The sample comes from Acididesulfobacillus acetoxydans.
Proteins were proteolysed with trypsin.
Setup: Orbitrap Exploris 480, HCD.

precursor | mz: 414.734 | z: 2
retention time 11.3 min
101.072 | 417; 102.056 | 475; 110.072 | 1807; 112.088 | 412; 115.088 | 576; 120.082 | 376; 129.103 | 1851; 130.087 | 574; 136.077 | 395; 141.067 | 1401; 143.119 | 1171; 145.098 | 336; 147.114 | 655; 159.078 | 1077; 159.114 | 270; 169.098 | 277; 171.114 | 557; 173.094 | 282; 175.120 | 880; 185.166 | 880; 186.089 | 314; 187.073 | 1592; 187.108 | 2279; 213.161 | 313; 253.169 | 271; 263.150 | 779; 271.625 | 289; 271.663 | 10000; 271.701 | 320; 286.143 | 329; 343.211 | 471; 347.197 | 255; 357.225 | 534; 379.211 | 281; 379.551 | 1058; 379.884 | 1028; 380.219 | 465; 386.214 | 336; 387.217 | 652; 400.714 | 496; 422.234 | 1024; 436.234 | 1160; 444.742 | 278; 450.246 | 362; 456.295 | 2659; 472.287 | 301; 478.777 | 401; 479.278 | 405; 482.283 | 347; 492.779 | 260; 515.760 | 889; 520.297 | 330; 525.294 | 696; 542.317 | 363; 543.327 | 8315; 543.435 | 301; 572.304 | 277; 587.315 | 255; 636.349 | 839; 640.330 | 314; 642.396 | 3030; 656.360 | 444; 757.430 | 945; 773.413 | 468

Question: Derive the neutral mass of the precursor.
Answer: 827.453 Da; that is (m/z − 1.00728) times 2.

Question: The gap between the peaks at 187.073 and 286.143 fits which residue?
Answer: With a residue mass of 99.068, valine (V) matches the gap of 99.070.

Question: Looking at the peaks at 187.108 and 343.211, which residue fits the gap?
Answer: The step is 156.103; arginine (R) has residue mass 156.101 and matches it.

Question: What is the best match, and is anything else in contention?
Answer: ADVSLRPA
Assignment confidence: very high, 99%

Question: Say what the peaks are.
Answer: imm. R-NH3 (112.09) | a2+ (159.08) | y2-H2O+ (169.10) | b2+ (187.07) | y2+ (187.11) | b3+ (286.14) | y3+ (343.21) | internal SLR (357.23) | y7++ (379.21) | y4+ (456.30) | y5+ (543.33) | y6+ (642.40) | y7+ (757.43)

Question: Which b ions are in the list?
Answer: b2 and b3.

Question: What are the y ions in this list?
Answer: y2, y3, y4, y5, y6 and y7.

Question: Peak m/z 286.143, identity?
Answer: The annotation at m/z 286.143 is b3+, which stands for the first 3 residues (ADV), charge 1+.

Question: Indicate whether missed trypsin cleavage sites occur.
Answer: Missed sites: 0.